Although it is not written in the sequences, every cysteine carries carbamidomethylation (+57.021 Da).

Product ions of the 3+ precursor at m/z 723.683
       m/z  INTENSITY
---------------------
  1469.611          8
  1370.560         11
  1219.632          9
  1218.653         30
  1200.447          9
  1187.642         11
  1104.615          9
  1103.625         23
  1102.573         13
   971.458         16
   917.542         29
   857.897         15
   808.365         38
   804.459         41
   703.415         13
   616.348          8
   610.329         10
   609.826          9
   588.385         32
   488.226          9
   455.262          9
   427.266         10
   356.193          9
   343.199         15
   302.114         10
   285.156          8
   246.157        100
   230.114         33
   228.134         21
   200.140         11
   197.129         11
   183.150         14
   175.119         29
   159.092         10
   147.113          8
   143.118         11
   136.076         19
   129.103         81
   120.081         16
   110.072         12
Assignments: 175.119 = y1, 200.140 = a3, 228.134 = b3, 246.157 = y2, 285.156 = b4, 427.266 = a6, 455.262 = b6, 488.226 = y8 2+, 616.348 = y5, 808.365 = y14 2+, 857.897 = y15 2+, 971.458 = y18 2+
Top candidate: GAVGGLVGLPEEDDEDRVDAR
P(correct): 90%
Close rivals: none
Intensity explained: 35%
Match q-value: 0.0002
Protein match: Vacuolar protein sorting-associated protein 17 (NCU07020, Q7S9B5)
Protein positions: 631-651
Precursor neutral mass: 2168.027 Da

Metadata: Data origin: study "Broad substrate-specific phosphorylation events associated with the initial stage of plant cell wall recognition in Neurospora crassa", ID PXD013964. This one is from Neurospora crassa. Sample details: strain: FGSC 2489; genotype: wild type; medium: Vogel's salts, pre-grown on 2% sucrose; treatment: cellobiose; dose: 0.5%; time: 2 minute. The proteins underwent trypsin digestion. The measurements were made on Q Exactive.